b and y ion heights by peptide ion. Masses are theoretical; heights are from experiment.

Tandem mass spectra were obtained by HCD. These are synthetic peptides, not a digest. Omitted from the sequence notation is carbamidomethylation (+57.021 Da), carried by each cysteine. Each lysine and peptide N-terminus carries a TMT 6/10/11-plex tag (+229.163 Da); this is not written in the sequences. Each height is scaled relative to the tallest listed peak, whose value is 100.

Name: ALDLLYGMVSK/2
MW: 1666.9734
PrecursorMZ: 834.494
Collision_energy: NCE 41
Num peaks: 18
301.207 32 b1
376.276 17 y1
414.291 13 b2
463.308 27 y2
529.318 100 b3
562.376 11 y3
642.402 39 b4
693.417 5 y4
750.438 17 y5
755.486 25 b5
913.501 14 y6
918.550 7 b6
975.571 13 b7
1026.586 5 y7
1106.612 4 b8
1139.670 4 y8
1205.680 2 b9
1254.697 2 y9

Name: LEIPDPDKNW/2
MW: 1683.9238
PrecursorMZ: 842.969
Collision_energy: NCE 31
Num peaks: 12
343.254 21 b1
472.297 66 b2
585.381 52 b3
676.398 34 y3
683.903 7 b8++
740.924 10 b9++
797.461 72 b5
888.478 100 y5
1009.540 14 b7
1100.557 41 y7
1213.641 7 y8
1342.684 7 y9

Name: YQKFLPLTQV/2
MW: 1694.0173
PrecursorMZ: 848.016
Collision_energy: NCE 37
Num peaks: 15
246.145 4 y2
347.193 5 y3
393.234 7 b1
521.292 6 b2
557.329 8 y5
569.855 100 b5++
618.381 14 b6++
670.413 1 y6
674.923 30 b7++
725.447 14 b8++
789.476 6 b9++
878.550 10 b3
1025.618 17 b4
1138.703 19 b5
1348.839 2 b7

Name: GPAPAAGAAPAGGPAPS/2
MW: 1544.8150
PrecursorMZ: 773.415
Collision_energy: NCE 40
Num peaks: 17
203.103 100 y2
274.140 2 y3
287.192 6 b1
371.193 3 y4
384.244 2 b2
428.214 1 y5
455.282 26 b3
552.334 2 b4
623.371 13 b5
653.325 2 y8
694.409 10 b6
751.430 17 b7
822.467 29 b8
893.504 32 b9
1061.594 3 b11
1118.616 2 b12
1175.637 6 b13

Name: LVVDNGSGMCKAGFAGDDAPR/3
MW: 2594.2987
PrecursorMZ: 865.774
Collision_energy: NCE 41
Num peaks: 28
175.119 38 y1
272.172 21 y2
343.209 100 y3
343.254 66 b1
442.323 42 b2
458.236 39 y4
541.391 12 b3
573.263 2 y5
630.284 3 y6
656.418 24 b4
667.357 2 y11++
701.321 4 y7
770.461 4 b5
810.436 2 b11++
827.482 3 b6
845.955 1 b12++
848.390 2 y8
874.465 2 b13++
905.411 6 y9
914.514 2 b7
948.000 2 b14++
970.451 3 y17++
971.536 3 b8
976.448 6 y10
1077.499 1 y19++
1102.576 1 b9
1127.033 4 y20++
1262.607 1 b10

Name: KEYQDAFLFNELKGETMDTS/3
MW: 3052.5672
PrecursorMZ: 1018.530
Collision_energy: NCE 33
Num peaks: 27
207.098 7 y2
294.218 2 b1++
358.739 8 b2++
440.271 4 b3++
504.300 9 b4++
554.213 1 y5
561.813 93 b5++
587.428 5 b1
597.332 68 b6++
670.866 100 b7++
716.471 4 b2
727.408 69 b8++
800.942 17 b9++
857.964 11 b10++
879.534 2 b3
922.485 12 b11++
966.485 6 y15++
1097.535 13 y8
1122.620 11 b5
1157.656 8 b13++
1186.167 2 b14++
1193.657 8 b6
1210.619 9 y9
1250.688 4 b15++
1339.661 4 y10
1340.725 10 b7
1453.704 8 y11

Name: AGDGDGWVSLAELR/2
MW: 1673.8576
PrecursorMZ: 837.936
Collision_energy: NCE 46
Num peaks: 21
175.119 100 y1
288.203 80 y2
301.207 29 b1
358.229 14 b2
417.246 6 y3
473.256 61 b3
488.283 8 y4
530.277 10 b4
601.367 7 y5
645.304 71 b5
688.399 8 y6
702.326 86 b6
787.467 5 y7
888.405 46 b7
973.547 2 y8
987.473 9 b8
1030.568 32 y9
1074.505 9 b9
1187.589 1 b10
1202.616 11 y11
1374.665 2 y13

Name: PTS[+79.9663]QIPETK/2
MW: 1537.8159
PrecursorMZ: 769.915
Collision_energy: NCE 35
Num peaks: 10
327.223 2 b1
376.276 18 y1
428.271 11 b2
477.323 19 y2
606.366 2 y3
703.419 100 y4
816.503 10 y5
836.412 8 b5
944.561 5 y6
1062.507 2 b7

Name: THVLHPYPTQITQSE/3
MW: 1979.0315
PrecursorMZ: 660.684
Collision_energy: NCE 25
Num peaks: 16
148.060 13 y1
235.092 60 y2
363.151 15 y3
409.248 5 b5++
464.199 14 y4
539.306 11 b7++
577.283 3 y5
638.356 10 b9++
702.385 86 b10++
758.927 100 b11++
809.451 40 b12++
817.488 8 b5
873.480 37 b13++
903.442 1 y8
916.996 3 b14++
1077.604 4 b7

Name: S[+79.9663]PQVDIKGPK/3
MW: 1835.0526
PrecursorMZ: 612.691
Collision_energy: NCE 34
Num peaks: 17
376.276 13 y1
397.169 52 b1
444.308 13 y4++
473.328 14 y2
500.850 100 y5++
530.350 27 y3
558.363 14 y6++
607.897 12 y7++
622.280 2 b3
653.862 2 b7++
671.927 4 y8++
682.373 1 b8++
720.453 63 y9++
836.375 8 b5
887.608 4 y4
1000.692 2 y5
1115.719 2 y6

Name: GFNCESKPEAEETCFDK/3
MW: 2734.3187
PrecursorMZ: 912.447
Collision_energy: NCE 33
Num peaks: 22
287.192 12 b1
376.276 100 y1
434.260 5 b2
491.303 16 y2
548.303 13 b3
638.371 15 y3
641.337 64 b7++
708.334 5 b4
754.384 39 b9++
789.903 16 b10++
798.402 20 y4
837.376 24 b5
854.424 29 b11++
899.449 23 y5
918.946 19 b12++
924.408 7 b6
949.982 15 y12++
1028.492 16 y6
1157.535 15 y7
1180.532 28 b16++
1228.572 15 y8
1454.667 42 y10

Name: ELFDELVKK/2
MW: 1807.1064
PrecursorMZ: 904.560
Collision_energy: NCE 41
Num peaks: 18
359.213 100 b1
376.276 54 y1
472.297 47 b2
537.868 31 y5++
619.365 19 b3
668.916 7 y7++
733.534 54 y2
734.392 87 b4
832.602 25 y3
863.435 62 b5
945.686 16 y4
976.519 53 b6
1074.729 39 y5
1075.587 29 b7
1189.756 23 y6
1336.824 22 y7
1432.845 7 b8
1449.908 9 y8